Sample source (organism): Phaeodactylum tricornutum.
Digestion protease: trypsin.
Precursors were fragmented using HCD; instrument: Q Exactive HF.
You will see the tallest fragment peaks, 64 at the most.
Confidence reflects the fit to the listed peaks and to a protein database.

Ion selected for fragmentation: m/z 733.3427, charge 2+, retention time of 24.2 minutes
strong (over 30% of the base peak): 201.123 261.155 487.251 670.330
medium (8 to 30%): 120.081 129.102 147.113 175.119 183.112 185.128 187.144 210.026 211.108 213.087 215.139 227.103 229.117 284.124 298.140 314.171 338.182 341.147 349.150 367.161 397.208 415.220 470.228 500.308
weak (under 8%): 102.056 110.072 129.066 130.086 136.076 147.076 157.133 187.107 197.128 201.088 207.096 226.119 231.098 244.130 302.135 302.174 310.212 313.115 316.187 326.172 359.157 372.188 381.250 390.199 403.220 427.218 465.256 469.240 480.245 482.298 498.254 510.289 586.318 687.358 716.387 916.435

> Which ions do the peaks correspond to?
147.113	y1 +K
261.155	y2 +N
390.199	y3 +E
487.251	y4 +P
586.318	y5 +V
687.358	y6 +T
916.435	y8 +ND
229.117	b2 +EV
129.102	y1-H2O
130.086	y1-NH3
244.130	y2-NH3
372.188	y3-H2O
469.240	y4-H2O
470.228	y4-NH3
211.108	b2-H2O
298.140	b3-H2O
102.056	a1
201.123	a2
187.107	internal VS
197.128	internal VP
227.103	internal PE
326.172	internal VPE
341.147	internal PEN
349.150	internal SFN
427.218	internal TVPE
120.081	imm. F

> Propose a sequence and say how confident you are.
EVSSFNDTVPENK (near certain, 99%)

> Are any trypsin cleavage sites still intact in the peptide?
The peptide contains none.

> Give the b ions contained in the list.
b2.

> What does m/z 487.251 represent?
m/z 487.251 is due to y4, that is, the last 4 residues (PENK), charge 1+.

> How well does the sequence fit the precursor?
The theoretical m/z is 733.3439, which gives an error of -1.6 ppm.